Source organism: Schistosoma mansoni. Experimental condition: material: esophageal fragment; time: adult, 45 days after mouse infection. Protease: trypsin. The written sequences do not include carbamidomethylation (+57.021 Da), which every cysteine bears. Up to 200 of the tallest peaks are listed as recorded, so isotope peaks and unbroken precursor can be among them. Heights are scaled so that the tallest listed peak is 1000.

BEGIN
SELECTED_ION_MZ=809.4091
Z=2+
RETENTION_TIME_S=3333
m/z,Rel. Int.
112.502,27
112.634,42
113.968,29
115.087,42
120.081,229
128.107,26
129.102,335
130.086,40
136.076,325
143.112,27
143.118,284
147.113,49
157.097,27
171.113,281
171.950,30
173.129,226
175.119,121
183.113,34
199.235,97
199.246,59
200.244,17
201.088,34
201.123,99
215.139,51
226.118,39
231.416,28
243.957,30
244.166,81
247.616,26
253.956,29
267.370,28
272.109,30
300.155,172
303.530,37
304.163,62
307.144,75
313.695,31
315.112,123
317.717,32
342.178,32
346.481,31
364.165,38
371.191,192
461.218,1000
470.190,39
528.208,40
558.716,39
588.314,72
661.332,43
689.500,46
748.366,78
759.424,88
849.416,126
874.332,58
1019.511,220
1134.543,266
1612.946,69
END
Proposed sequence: AVEALDGLTSSLPGCK
ID confidence: firm
Lower-ranked matches: -
Modifications: only the fixed ones
Chemical formula: C68H116N18O25S
Theoretical neutral mass: 1616.8080 Da
Intensity explained: 65%
Bond coverage: 12 of 15
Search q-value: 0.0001
From protein: long-chain-fatty-acid--CoA ligase (A0A3Q0KJU6)
Protein's organism: Schistosoma mansoni
Fragment assignments: y1-H2O+ = 129.10, y1-NH3+ = 130.09, a2+ = 143.12, y1+ = 147.11, b2+ = 171.11, SL-CO internal = 173.13, SL-H2O internal = 183.11, EA internal = 201.09, SL internal = 201.12, LT internal = 215.14, b3+ = 300.16, y2+ = 307.14, PGC internal = 315.11, y3+ = 364.17, b4+ = 371.19, y4+ = 461.22, y6+ = 661.33, y7+ = 748.37, y8+ = 849.42, y10+ = 1019.51, y11+ = 1134.54